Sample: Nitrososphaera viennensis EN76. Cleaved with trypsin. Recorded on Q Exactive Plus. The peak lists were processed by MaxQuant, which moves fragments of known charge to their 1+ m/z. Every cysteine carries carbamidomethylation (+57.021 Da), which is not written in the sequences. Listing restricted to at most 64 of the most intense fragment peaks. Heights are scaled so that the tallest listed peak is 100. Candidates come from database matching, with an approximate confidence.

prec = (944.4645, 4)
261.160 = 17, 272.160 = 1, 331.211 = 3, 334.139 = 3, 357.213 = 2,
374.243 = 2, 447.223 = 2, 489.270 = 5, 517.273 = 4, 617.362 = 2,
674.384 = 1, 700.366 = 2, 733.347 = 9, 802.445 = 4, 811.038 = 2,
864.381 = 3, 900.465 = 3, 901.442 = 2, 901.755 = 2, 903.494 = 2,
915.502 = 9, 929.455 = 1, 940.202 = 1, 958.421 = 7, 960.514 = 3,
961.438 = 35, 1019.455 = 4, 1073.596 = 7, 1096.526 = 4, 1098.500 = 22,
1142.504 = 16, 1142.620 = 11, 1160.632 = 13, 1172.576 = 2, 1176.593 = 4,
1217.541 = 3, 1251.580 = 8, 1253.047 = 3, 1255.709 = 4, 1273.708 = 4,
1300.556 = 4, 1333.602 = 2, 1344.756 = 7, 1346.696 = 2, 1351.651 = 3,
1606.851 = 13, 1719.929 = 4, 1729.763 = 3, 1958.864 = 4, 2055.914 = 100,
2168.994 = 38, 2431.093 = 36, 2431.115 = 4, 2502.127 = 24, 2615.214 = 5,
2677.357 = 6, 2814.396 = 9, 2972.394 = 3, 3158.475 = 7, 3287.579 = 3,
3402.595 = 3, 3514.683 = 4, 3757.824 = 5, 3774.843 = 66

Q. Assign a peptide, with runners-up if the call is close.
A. FLLDKGQTGLSLAFDLPTQTGRDSDHPMSEGEVGR (secure)

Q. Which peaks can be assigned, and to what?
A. 2055.914 y19; 3774.843 precursor; 2168.994 y20; 2431.093 y22; 961.438 y9; 2502.127 y23; 1098.500 y10; 261.160 b2; 1142.504 y21 2+; 1160.632 b11; 1606.851 b15; 1142.620 b11-H2O; 2814.396 b26; 733.347 y7; 1251.580 y23 2+; 3158.475 y30; 1344.756 b13; 1073.596 b10; 2677.357 b25; 2615.214 y24; 489.270 b4; 1300.556 y12; 3514.683 y33; 1958.864 y18; 517.273 y5; 1273.708 b12; 802.445 b7; 1255.709 b12-H2O; 1019.455 y19-H2O 2+; 1719.929 b16; 864.381 y8; 1729.763 y16; 960.514 b9; 331.211 y3; 334.139 int(AFD); 617.362 b5; 903.494 b8; 374.243 b3; 811.038 y22 3+; 357.213 int(LDK); 447.223 int(LAFD); 272.160 int(TGL); 940.202 precursor-NH3 4+; 674.384 b6

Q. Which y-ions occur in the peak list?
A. y3, y5, y7, y8, y9, y10, y12, y16, y18, y19, y20, y21, y22, y23, y24, y30 and y33.

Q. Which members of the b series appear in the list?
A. b2, b3, b4, b5, b6, b7, b8, b9, b10, b11, b12, b13, b15, b16, b25 and b26.

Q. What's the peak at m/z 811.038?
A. For m/z 811.038, the assignment is y22 3+: the last 22 residues (FDLPTQTGRDSDHPMSEGEVGR), charge 3+.

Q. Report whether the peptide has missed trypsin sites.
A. The number of missed sites is 2: after K5 and R22.